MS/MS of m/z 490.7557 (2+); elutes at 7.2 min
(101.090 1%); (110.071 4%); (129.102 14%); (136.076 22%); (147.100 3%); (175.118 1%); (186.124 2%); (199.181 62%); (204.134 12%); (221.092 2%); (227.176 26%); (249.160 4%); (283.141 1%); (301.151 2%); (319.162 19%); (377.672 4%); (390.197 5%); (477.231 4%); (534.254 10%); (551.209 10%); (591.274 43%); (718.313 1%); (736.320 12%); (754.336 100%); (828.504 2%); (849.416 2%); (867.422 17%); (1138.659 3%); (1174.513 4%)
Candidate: ILYGGSAN[Deamidated]GK (99%)
Modified residues: deamidation on N8; Calculated monoisotopic mass: 979.4975 Da; Mass error: -0.6 ppm; Share of listed intensity explained: 91%; Bonds covered: 8 of 9; Measured neutral mass: 979.497 Da
Fragment annotation: y1-H2O+ 129.102, immonium Y 136.076, y2-H2O+ 186.124, a2+ 199.181, y2+ 204.134, internal YG 221.092, b2+ 227.176, y3-H2O+ 301.151, y3+ 319.162, y8++ 377.672, y4+ 390.197, y5+ 477.231, y6+ 534.254, y7+ 591.274, y8-H2O+ 736.320, y8+ 754.336, y9-H2O+ 849.416, y9+ 867.422

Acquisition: Peptides were produced with trypsin as the protease.